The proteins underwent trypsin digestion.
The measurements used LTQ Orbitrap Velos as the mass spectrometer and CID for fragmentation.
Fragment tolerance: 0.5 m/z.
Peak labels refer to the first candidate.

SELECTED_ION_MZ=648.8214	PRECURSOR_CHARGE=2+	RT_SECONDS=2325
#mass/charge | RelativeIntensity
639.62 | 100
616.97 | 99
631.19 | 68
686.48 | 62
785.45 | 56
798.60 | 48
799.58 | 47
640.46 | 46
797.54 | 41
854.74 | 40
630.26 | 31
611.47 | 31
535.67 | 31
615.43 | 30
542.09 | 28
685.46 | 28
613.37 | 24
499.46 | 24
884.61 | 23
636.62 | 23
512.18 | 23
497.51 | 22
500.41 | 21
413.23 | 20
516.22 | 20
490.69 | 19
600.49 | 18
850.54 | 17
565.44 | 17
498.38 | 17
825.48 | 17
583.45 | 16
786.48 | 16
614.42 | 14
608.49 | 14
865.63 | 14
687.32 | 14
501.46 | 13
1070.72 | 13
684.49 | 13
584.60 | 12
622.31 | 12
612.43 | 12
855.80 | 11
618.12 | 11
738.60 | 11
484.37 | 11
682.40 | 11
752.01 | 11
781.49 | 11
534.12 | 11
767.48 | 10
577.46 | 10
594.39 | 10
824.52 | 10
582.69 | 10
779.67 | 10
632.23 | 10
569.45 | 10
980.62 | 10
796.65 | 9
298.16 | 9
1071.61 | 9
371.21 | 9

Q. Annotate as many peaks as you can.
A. b(3) = 298.16; b(4) = 413.23; a(5) = 484.37; b(5) = 512.18; y(4) = 516.22; y(10)++ = 535.67; y(11)++ = 600.49; b(6) = 611.47; b(6) isotope = 612.43; y(5) = 615.43; precursor-H2O++ = 639.62; b(7) = 682.40; y(6) = 686.48; y(6) isotope = 687.32; b(8) = 781.49; y(7) = 785.45; y(7) isotope = 786.48; y(8) = 884.61; y(10) = 1070.72; y(10) isotope = 1071.61

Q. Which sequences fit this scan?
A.
1. PEADVVAVM(+15.99)GHR, probability 99%

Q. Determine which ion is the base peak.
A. m/z 639.62 is precursor-H2O++: the whole peptide after loss of water.

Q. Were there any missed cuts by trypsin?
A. No missed sites.

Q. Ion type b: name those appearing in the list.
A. b3, b4, b5, b6, b7 and b8.

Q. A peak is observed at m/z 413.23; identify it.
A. Assignment for m/z 413.23: b(4), i.e. the first 4 residues (PEAD), charge 1+.